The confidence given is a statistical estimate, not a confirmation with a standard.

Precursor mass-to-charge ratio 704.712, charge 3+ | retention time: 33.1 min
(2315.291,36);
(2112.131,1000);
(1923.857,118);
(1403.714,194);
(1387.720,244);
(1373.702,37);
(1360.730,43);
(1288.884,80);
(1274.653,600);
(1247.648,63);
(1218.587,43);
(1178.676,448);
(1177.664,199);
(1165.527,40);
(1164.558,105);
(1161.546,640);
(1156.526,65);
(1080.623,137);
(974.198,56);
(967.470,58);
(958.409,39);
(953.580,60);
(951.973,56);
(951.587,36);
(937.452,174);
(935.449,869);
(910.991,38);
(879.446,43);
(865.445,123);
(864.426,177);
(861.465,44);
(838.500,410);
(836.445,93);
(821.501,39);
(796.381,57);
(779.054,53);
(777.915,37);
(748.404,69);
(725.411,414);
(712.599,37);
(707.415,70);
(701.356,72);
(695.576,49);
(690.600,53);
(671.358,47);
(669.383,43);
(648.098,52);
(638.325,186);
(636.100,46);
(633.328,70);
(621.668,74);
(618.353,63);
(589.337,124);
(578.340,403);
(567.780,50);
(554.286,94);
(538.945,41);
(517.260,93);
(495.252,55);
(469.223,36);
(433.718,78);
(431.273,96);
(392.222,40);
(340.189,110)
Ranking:
#1 RHPYFYAPELLFFAK[+57.0215]R (0.70)
Measured neutral mass: 2111.114 Da
Ions assigned:
(2315.291,36) ?;
(2112.131,1000) p;
(1923.857,118) ?;
(1403.714,194) ?;
(1387.720,244) b11;
(1373.702,37) ?;
(1360.730,43) ?;
(1288.884,80) ?;
(1274.653,600) b10;
(1247.648,63) ?;
(1218.587,43) ?;
(1178.676,448) ?;
(1177.664,199) y9;
(1165.527,40) ?;
(1164.558,105) ?;
(1161.546,640) b9;
(1156.526,65) ?;
(1080.623,137) y8;
(974.198,56) ?;
(967.470,58) ?;
(958.409,39) ?;
(953.580,60) ?;
(951.973,56) ?;
(951.587,36) y7;
(937.452,174) ?;
(935.449,869) b7;
(910.991,38) ?;
(879.446,43) ?;
(865.445,123) ?;
(864.426,177) b6;
(861.465,44) y13^2+;
(838.500,410) y6;
(836.445,93) ?;
(821.501,39) ?;
(796.381,57) ?;
(779.054,53) ?;
(777.915,37) ?;
(748.404,69) ?;
(725.411,414) y5;
(712.599,37) ?;
(707.415,70) ?;
(701.356,72) b5;
(695.576,49) ?;
(690.600,53) ?;
(671.358,47) ?;
(669.383,43) ?;
(648.098,52) ?;
(638.325,186) ?;
(636.100,46) ?;
(633.328,70) ?;
(621.668,74) ?;
(618.353,63) ?;
(589.337,124) y9^2+;
(578.340,403) y4;
(567.780,50) ?;
(554.286,94) b4;
(538.945,41) ?;
(517.260,93) ?;
(495.252,55) ?;
(469.223,36) ?;
(433.718,78) ?;
(431.273,96) y3;
(392.222,40) ?;
(340.189,110) PEL internal

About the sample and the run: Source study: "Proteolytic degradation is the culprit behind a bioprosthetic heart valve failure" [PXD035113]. The sample comes from Homo sapiens. Leaflet tissue homogenised in T-PER with protease inhibitors, acetone precipitation, urea, DTT/iodoacetamide, trypsin digestion, C18 ZipTip desalting; nanoUHPLC C18 (Bruker Fifteen column), timsTOF Pro DDA-PASEF, positive mode. The digesting enzyme was trypsin.